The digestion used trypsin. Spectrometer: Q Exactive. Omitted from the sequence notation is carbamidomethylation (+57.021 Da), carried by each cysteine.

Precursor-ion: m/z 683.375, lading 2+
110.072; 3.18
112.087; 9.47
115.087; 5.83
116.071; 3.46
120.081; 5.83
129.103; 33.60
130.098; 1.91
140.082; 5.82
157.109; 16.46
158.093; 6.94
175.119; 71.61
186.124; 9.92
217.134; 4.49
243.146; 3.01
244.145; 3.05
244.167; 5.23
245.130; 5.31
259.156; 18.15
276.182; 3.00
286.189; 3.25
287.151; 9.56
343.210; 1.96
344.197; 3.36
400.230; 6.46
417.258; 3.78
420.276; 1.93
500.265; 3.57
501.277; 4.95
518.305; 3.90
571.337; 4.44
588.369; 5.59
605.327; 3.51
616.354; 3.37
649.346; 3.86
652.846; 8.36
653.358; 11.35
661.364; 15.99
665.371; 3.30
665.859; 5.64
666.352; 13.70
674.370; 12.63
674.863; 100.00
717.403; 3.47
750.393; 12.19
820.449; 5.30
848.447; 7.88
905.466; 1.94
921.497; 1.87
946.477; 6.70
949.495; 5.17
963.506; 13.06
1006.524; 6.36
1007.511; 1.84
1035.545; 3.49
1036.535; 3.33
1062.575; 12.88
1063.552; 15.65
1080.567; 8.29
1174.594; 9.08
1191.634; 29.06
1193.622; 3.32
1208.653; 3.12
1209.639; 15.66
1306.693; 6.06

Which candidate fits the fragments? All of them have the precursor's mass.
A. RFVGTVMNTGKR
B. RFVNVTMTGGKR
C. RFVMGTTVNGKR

Candidate B: RFVNVTMTGGKR. Count the b and y ions that match: 9 for A, 15 for B and 8 for C.

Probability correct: 0.99
What each peak is:
y1 175.119
y4 417.258
y5 518.305
y6 649.346
y7 750.393
y9 963.506
y10 1062.575
y11 1209.639
y11^2+ 605.327
b5 616.354
b6 717.403
b7 848.447
b8 949.495
b9 1006.524
b11 1191.634
y1-H2O 157.109
y1-NH3 158.093
y2-NH3 286.189
y3-NH3 343.210
y4-NH3 400.230
y5-NH3 501.277
y9-NH3 946.477
b2-NH3 287.151
b4-NH3 500.265
a2 276.182
a7 820.449
a8 921.497
precursor-H2O^2+ 674.370
precursor-NH3^2+ 674.863
int(GK) 186.124
int(GGK) 243.146
imm. R-NH3 112.087
imm. F 120.081